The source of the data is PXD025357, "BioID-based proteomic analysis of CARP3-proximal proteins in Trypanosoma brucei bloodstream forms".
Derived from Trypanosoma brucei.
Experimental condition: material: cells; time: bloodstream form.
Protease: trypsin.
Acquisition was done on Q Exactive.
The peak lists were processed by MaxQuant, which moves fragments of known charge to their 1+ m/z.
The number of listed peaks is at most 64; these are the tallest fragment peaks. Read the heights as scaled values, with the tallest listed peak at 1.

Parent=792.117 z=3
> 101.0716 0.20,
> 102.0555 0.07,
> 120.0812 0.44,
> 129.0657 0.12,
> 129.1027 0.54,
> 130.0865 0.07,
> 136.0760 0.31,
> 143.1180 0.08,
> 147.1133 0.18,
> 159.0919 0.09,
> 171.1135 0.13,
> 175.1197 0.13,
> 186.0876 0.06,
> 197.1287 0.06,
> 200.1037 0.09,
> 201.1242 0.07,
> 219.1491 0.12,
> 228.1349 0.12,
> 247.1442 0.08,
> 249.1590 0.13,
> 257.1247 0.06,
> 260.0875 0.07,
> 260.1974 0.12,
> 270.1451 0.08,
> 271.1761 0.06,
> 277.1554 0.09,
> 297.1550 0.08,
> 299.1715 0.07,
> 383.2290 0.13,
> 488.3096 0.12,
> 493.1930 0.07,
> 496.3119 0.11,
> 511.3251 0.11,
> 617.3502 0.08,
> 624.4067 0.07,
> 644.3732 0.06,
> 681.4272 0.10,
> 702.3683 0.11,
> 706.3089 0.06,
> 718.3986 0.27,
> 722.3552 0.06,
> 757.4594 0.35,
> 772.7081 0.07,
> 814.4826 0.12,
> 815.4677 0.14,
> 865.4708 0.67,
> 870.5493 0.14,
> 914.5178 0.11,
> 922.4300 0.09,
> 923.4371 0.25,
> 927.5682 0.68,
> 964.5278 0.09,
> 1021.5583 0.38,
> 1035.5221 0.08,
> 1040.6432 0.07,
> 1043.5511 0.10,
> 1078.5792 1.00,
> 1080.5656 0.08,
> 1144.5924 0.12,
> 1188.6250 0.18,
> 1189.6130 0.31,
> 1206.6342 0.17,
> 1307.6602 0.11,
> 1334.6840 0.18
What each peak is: y1 +K at 147.1133, y2 +L at 260.1974, y4 +DI at 488.3096, y5 +E at 617.3502, y6 +T at 718.3986, y7 +F at 865.4708, y8 +V at 964.5278, y9 +G at 1021.5583, y10 +G at 1078.5792, y11 +Q at 1206.6342, y13 +GA at 1334.6840, b2 +FV at 247.1442, b6 at 644.3732, b7 +L at 757.4594, b8 +I at 870.5493, b9 +G at 927.5682, b10 +L at 1040.6432, y1-H2O at 129.1027, y1-NH3 at 130.0865, y11-H2O at 1188.6250, y11-NH3 at 1189.6130, b4-NH3 2+ at 228.1349, a2 at 219.1491, int GA at 129.0657, int IG-CO at 143.1180, int IG at 171.1135, int QG at 186.0876, int AQ at 200.1037, int GAQ at 257.1247, int PTA at 270.1451, int GLGA at 299.1715, int PTAL at 383.2290, int FTED at 493.1930, int PTALI at 496.3119, immonium Q at 101.0716, immonium E at 102.0555, immonium F at 120.0812
Likeliest peptide: FVKPTALIGLGAQGGVFTEDILK, probability 99%
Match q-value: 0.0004
Precursor neutral mass: 2373.329 Da